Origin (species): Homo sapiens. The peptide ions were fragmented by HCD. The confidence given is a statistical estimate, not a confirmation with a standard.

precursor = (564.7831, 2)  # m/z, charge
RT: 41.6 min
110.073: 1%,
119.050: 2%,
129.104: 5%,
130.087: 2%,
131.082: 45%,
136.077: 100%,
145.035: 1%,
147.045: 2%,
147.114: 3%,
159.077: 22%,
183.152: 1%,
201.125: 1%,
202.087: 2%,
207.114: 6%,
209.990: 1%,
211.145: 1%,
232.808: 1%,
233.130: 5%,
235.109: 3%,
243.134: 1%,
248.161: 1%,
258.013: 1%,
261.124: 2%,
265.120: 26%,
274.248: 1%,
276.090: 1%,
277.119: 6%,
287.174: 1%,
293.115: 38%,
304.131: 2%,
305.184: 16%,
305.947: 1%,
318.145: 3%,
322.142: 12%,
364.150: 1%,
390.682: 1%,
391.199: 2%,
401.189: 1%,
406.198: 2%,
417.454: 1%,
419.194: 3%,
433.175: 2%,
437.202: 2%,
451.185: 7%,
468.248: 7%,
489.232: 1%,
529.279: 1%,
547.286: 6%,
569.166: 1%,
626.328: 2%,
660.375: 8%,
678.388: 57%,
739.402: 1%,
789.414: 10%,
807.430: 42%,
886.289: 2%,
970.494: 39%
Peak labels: {"imm(Y)": 136.077, "y6": 678.388, "a2": 131.082, "y7": 807.430, "y8": 970.494, "internal YE": 293.115, "internal YE-CO": 265.120, "b2": 159.077, "y3": 305.184, "b3": 322.142, "y7-H2O": 789.414, "y6-H2O": 660.375, "b4": 451.185, "y4": 468.248, "y5-H2O": 547.286, "internal AY-CO": 207.114, "internal PY-CO": 233.130, "y1-H2O": 129.104, "y1": 147.114, "internal PYG": 318.145, "internal PYGT": 419.194, "internal AY": 235.109, "b4-H2O": 433.175, "internal PY": 261.124, "internal YEL": 406.198, "b3-H2O": 304.131, "y1-NH3": 130.087, "internal AYE": 364.150, "y3-H2O": 287.174, "y2": 248.161, "internal EL": 243.134, "internal LP": 211.145, "internal LP-CO": 183.152}
Best hit: SAYELPYGTK (99%)
Mods: none
Formula: C52H77N11O17
Calculated monoisotopic mass: 1127.5499 Da
Mass error: +1.6 ppm
Matched intensity: 93%
Cleavages seen: 7 of 9
Protein match: CMP-N-acetylneuraminate-beta-galactosamide-alpha-2,3-sialyltransferase 4 (ST3GAL4, Q11206)
Stretches of unproven order: S1-A2, L5-P6